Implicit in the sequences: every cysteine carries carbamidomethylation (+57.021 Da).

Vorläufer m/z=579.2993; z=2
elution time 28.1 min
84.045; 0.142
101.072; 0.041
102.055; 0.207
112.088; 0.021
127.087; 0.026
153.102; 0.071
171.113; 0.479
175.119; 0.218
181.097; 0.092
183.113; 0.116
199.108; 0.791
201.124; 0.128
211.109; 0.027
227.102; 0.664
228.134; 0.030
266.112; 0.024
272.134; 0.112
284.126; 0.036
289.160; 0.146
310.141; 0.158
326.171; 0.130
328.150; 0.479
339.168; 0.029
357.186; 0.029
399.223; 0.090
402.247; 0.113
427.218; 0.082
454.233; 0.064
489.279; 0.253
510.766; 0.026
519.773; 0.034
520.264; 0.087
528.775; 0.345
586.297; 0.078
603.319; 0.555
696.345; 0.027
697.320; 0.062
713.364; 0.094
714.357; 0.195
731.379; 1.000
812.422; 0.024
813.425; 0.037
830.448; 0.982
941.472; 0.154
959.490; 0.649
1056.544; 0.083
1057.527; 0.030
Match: TPEVQNSINR
Posterior probability: 0.99
Formula: C47H80N16O18
Monoisotopic mass: 1156.5836 Da
Cleavages seen: 9 of 9
Measured neutral mass: 1156.584 Da
Stretches of unproven order: none
Matched peaks:
* 731.379 = y_6
* 830.448 = y_7
* 199.108 = b_2
* 227.102 = internal PE
* 959.490 = y_8
* 603.319 = y_5
* 328.150 = b_3
* 171.113 = a_2
* 528.775 = y_9^2
* 489.279 = y_4
* 175.119 = y_1
* 102.055 = E immonium
* 714.357 = y_6-NH3
* 310.141 = b_3-H2O
* 941.472 = y_8-H2O
* 289.160 = y_2
* 84.045 = E-H2O immonium
* 326.171 = internal PEV
* 201.124 = internal SI
* 183.113 = internal SI-H2O
* 402.247 = y_3
* 272.134 = y_2-NH3
* 713.364 = y_6-H2O
* 181.097 = b_2-H2O
* 399.223 = a_4
* 520.264 = y_9-NH3^2
* 1056.544 = y_9
* 427.218 = b_4
* 586.297 = y_5-NH3
* 454.233 = internal PEVQ
* 101.072 = Q immonium
* 813.425 = y_7-NH3
* 519.773 = y_9-H2O^2
* 228.134 = internal VQ
* 357.186 = y_6-H2O^2
* 112.088 = R-NH3 immonium

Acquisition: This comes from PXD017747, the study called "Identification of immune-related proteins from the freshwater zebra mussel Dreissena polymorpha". organism=Dreissena polymorpha. Cleaved with trypsin. Instrument = Q Exactive HF.